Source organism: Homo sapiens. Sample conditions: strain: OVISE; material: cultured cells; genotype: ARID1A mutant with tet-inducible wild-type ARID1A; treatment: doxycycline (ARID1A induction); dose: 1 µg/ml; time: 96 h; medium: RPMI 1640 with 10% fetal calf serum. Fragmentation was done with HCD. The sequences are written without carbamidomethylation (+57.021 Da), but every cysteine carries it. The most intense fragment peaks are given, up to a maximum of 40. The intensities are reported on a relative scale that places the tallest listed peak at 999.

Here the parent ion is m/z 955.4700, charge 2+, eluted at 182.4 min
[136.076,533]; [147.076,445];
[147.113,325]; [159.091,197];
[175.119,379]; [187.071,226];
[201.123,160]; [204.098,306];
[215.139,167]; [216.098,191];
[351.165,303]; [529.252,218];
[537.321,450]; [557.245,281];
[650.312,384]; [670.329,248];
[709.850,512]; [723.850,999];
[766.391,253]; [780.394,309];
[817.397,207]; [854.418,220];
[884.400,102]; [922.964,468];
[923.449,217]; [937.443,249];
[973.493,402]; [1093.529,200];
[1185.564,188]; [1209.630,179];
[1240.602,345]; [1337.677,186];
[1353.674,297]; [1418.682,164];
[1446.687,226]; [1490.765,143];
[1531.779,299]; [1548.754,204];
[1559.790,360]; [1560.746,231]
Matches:
1. SGAFGHLFRPDNFIFGQ (confidence 0.99)
Molecular formula: C90H124N24O23 | Share of listed intensity explained: 58% | Backbone bonds with an ion: 12 of 16 | Protein match: Tubulin beta-3 chain (TUBB3, Q13509) | Protein positions: 78-94 | Taxon: Homo sapiens | Order not fixed by the main ion series: S1-A3, F4-G5, P10-D11
Peaks accounted for:
147.08: y1
204.10: y2
351.17: y3
937.44: y8
1093.53: y9
1240.60: y10
1353.67: y11
1490.77: y12
216.10: b3
557.25: b6
670.33: b7
817.40: b8
973.49: b9
1185.56: b11
650.31: b12^2+
1446.69: b13
723.85: b13^2+
1559.79: b14
780.39: b14^2+
187.07: y2-NH3
529.25: a6
1531.78: a14